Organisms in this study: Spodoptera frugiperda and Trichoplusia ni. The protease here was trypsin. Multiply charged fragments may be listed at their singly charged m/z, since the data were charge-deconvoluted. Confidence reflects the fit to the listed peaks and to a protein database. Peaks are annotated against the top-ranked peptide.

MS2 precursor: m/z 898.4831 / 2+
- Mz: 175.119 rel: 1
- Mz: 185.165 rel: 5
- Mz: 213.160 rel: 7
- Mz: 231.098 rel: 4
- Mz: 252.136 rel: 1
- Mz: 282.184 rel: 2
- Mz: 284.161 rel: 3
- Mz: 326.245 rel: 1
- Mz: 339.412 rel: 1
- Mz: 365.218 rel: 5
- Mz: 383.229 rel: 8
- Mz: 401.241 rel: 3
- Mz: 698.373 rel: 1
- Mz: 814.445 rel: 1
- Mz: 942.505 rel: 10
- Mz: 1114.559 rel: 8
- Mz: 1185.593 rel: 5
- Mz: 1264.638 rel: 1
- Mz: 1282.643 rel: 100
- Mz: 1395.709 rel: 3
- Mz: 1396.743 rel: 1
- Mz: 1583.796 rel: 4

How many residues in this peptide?
Residue count: 16.

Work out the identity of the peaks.
| m/z | ion |
|---|---|
| 175.12 | y1 |
| 185.17 | a2 |
| 213.16 | b2 |
| 282.18 | b3-18 |
| 383.23 | b4-18 |
| 401.24 | b4 |
| 698.37 | y12^2 |
| 814.45 | y6 |
| 942.51 | y7 |
| 1114.56 | y9 |
| 1185.59 | y10 |
| 1264.64 | y11-18 |
| 1282.64 | y11 |
| 1395.71 | y12 |
| 1583.80 | y14 |

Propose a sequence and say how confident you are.
IVSTLPAGDQYSILYR
Conf.: 99%

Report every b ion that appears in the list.
b2 and b4.

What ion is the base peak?
The identity of the m/z 1282.643 peak is y11: the last 11 residues (PAGDQYSILYR), charge 1+.

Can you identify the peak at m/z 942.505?
The signal at m/z 942.505 is annotated y7: the last 7 residues (QYSILYR), charge 1+.

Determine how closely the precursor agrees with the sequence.
Since the calculated m/z is 898.4831, the error works out to 0.0 ppm.